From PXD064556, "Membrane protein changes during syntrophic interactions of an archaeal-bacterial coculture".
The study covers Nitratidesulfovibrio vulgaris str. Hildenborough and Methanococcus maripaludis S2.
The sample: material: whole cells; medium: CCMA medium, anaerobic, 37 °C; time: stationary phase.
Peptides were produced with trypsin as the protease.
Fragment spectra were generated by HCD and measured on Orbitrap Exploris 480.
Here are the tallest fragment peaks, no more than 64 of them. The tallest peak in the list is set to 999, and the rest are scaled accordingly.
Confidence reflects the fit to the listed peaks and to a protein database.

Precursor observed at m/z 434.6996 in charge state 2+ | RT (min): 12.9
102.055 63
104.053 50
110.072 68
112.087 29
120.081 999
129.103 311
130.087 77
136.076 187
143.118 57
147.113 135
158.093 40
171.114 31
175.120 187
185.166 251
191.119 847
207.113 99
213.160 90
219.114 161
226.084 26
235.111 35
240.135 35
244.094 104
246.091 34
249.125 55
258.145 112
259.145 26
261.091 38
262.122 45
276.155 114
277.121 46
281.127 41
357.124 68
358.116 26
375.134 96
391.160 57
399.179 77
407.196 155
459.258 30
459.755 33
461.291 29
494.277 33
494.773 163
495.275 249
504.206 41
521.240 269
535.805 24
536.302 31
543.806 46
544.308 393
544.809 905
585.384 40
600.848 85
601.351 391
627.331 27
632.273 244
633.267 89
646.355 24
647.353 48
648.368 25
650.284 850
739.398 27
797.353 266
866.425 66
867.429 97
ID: AFENMEK
Confidence in the match: very high
Mods: none
Formula: C37H57N9O13S
Theoretical neutral mass: 867.3797 Da
Error: +5.7 ppm
Intensity explained: 56%
Protein: Imidazoleglycerol-phosphate dehydratase (hisB, P60888)
Protein positions: 77-83
Species: Methanococcus maripaludis
Residues the ladder does not order: none
Peak assignments:
102.06 E immonium
104.05 M immonium
120.08 F immonium
129.10 y1-18
130.09 y1-17
147.11 y1
191.12 a2
219.11 b2
226.08 internal-EN-18
244.09 internal-EN
246.09 internal-NM
249.13 internal-FE-28
258.15 y2-18
261.09 internal-ME
276.16 y2
277.12 internal-FE
357.12 internal-ENM-18
375.13 internal-ENM
391.16 internal-FEN
399.18 y6^2+
407.20 y3
521.24 y4
632.27 y5-18
650.28 y5
797.35 y6